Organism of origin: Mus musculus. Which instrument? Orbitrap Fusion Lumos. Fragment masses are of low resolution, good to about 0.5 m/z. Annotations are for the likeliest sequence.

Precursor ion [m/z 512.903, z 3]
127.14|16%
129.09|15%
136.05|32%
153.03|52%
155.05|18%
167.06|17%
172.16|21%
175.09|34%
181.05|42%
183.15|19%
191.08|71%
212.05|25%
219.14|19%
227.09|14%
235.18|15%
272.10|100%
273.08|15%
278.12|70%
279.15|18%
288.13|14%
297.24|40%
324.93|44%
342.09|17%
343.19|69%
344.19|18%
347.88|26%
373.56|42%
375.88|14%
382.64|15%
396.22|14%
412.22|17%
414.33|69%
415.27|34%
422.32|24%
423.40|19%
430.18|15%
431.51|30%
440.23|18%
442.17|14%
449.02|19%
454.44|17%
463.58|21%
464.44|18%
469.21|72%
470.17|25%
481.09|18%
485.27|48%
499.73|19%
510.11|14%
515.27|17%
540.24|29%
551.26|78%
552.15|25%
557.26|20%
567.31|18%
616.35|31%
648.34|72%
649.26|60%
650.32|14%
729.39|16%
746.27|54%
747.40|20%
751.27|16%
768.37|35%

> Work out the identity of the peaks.
| m/z | ion |
|---|---|
| 175.09 | y1 |
| 343.19 | y3 |
| 510.11 | y4 |
| 567.31 | y5 |
| 219.14 | b2 |
| 430.18 | b5 |
| 469.21 | y5-H3PO4 |
| 540.24 | y6-H3PO4 |
| 191.08 | a2 |
| 412.22 | y4-H3PO4 or b5-H2O |
| 470.17 | y5-H3PO4 isotope |

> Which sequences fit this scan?
AFGPGLQGGNAGS(+79.97)PAR, 0.99

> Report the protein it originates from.
Filamin-A (Flna, Q8BTM8), residues 1072 to 1087.

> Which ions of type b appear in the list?
b2 and b5.

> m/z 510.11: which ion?
The m/z 510.11 peak is y4, meaning the last 4 residues (SPAR), charge 1+.